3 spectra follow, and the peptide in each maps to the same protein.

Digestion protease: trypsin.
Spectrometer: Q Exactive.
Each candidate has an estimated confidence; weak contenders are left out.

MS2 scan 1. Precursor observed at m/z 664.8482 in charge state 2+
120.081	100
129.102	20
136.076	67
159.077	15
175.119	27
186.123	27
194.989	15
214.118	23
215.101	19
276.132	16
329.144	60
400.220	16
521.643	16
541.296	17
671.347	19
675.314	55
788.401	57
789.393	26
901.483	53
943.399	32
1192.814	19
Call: GGVDVILNGNSQR
Chance of being right: 99%
Peak assignments: 175.119: y1 | 675.314: y6 | 788.401: y7 | 901.483: y8 | 214.118: b3 | 329.144: b4 | 541.296: b6 | 186.123: a3 | 215.101: internal VD

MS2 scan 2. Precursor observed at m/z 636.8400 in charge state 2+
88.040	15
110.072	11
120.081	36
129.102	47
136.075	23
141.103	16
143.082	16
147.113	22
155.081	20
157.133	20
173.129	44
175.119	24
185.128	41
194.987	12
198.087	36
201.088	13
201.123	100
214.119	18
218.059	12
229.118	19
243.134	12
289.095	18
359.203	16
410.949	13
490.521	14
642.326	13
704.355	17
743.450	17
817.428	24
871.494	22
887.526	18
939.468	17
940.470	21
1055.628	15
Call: GC(cam)ALQSAILSPR
Chance of being right: 99%
Peak assignments: 175.119: y1 | 359.203: y3 | 743.450: y7 | 871.494: y8 | 1055.628: y10 | 218.059: b2 | 289.095: b3

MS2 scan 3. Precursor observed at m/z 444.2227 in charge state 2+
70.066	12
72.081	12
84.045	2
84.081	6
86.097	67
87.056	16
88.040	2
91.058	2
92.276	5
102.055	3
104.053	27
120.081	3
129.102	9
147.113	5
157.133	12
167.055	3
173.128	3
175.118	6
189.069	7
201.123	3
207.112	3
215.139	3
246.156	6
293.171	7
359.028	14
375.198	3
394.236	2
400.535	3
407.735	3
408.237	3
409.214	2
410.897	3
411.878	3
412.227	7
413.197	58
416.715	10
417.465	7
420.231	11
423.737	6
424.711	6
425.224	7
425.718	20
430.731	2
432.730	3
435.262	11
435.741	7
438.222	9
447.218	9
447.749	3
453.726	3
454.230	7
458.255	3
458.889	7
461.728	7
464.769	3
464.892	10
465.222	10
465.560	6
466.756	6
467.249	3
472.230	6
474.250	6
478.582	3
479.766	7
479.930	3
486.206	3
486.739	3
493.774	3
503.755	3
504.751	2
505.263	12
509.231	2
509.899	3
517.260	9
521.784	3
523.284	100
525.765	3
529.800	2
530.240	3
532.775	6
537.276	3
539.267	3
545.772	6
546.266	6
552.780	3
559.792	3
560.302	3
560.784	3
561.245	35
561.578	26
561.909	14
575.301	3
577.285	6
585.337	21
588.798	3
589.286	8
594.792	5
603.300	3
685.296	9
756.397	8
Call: MGNPIEAR
Chance of being right: 99%
Peak assignments: 175.118: y1 | 246.156: y2 | 375.198: y3 | 585.337: y5 | 293.171: y5^2 | 756.397: y7 | 189.069: b2 | 70.066: immonium P | 84.045: immonium E-H2O | 86.097: immonium L/I | 87.056: immonium N | 102.055: immonium E | 104.053: immonium M

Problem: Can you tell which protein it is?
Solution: Heat shock protein belonging to the HSP70 family (HSP70_1, B8BQL0, Thalassiosira pseudonana).

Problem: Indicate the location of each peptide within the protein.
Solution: GGVDVILNGNSQR (21-33), GCALQSAILSPR (402-413), MGNPIEAR (675-682).

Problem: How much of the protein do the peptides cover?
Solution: 33 of 821 residues, which is 4%.